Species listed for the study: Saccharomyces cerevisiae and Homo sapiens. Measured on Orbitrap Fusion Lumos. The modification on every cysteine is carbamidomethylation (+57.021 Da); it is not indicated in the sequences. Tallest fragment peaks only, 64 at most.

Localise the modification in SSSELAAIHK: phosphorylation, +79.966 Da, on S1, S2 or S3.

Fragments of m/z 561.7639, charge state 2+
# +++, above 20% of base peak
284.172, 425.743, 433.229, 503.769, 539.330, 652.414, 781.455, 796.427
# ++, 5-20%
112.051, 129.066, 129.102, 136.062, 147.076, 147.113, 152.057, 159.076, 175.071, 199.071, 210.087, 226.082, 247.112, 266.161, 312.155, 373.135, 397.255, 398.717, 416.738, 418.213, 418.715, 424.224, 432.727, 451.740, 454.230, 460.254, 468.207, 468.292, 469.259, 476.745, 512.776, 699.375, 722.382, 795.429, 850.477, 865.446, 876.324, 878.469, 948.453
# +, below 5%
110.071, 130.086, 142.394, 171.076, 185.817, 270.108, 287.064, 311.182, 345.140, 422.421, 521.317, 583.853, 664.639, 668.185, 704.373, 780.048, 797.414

site: S3 | peptide: SSS[Phospho]ELAAIHK. Evidence: b(2) at 175.071 and y(8) at 948.453. Fits S3. Does not fit S2. Putting the modification on S3 matches b(2) at 175.071 and y(8) at 948.453; putting it on S1 does not.

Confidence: 0.99
Fragment assignments:
imm(H)	110.07
y(1)-18	129.10
y(1)-17	130.09
a(2)	147.08
y(1)	147.11
b(2)	175.07
y(2)-18	266.16
y(2)	284.17
b(4)-98	373.14
y(3)	397.26
y(8)-98^2	425.74
y(4)	468.29
y(9)-98^2	469.26
precursor-98^2	512.78
y(5)	539.33
y(6)	652.41
y(7)	781.46
y(8)-98	850.48
y(8)	948.45